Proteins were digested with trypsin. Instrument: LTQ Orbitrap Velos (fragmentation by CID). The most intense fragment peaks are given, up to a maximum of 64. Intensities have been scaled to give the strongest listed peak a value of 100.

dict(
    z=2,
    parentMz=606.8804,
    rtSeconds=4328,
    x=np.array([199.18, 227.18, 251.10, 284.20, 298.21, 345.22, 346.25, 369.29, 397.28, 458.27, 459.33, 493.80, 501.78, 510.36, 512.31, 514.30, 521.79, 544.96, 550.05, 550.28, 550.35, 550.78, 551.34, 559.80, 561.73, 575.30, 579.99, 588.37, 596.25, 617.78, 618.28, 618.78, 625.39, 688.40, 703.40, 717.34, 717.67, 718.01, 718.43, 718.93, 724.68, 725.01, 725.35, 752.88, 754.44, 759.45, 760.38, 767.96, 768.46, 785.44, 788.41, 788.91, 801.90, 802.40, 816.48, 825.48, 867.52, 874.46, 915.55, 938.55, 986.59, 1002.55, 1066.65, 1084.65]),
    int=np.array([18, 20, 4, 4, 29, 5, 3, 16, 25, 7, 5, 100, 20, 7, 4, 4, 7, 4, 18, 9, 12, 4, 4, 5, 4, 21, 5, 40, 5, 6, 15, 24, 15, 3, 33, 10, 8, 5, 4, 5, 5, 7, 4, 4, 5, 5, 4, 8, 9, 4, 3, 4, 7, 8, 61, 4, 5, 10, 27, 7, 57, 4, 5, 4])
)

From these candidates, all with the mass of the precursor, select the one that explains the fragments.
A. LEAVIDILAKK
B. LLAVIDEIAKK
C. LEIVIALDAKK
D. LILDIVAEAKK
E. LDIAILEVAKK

Pick B, LLAVIDEIAKK. Matched b and y ions by option: 6 for A, 18 for B, 4 for C, 7 for D and 5 for E.

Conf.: 99%
What each peak is:
- 346.25: y3
- 459.33: y4
- 588.37: y5
- 703.40: y6
- 816.48: y7
- 915.55: y8
- 458.27: y8++
- 986.59: y9
- 493.80: y9++
- 227.18: b2
- 298.21: b3
- 397.28: b4
- 510.36: b5
- 625.39: b6
- 754.44: b7
- 867.52: b8
- 938.55: b9
- 1066.65: b10
- 199.18: a2
- 369.29: a4
- 284.20: internal LAV